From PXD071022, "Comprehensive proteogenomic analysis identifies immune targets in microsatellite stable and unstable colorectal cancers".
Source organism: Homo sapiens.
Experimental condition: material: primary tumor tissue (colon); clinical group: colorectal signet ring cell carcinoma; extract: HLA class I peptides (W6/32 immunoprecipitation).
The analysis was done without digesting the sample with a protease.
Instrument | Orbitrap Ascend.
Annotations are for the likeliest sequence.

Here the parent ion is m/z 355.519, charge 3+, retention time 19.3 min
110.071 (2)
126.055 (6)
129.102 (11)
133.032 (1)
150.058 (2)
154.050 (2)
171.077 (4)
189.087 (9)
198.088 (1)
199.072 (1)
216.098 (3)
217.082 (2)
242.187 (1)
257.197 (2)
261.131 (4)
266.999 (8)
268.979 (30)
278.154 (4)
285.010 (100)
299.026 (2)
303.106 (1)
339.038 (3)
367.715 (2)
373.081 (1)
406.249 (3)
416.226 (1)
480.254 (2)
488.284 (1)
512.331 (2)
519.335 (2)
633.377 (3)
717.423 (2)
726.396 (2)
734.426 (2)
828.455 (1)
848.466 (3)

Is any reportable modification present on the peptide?
No, none to report.

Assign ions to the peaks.
150.058 (y(1)) | 278.154 (y(2)) | 406.249 (y(3)) | 519.335 (y(4)) | 633.377 (y(5)) | 734.426 (y(6)) | 367.715 (y(6)²⁺) | 848.466 (y(7)) | 217.082 (b(2)) | 261.131 (y(2)-NH3) | 416.226 (y(7)-NH3²⁺) | 480.254 (y(8)-H2O²⁺) | 199.072 (b(2)-H2O) | 189.087 (a(2))

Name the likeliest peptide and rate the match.
SENTNLKKM
Probability: 0.99

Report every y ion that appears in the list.
y1, y2, y3, y4, y5, y6 and y7.

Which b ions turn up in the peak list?
b2.

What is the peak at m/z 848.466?
Identity of m/z 848.466: y(7) - the last 7 residues (NTNLKKM), charge 1+.

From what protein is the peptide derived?
Uveal autoantigen with coiled-coil domains and ankyrin repeats (UACA, Q9BZF9), residues 846 to 854.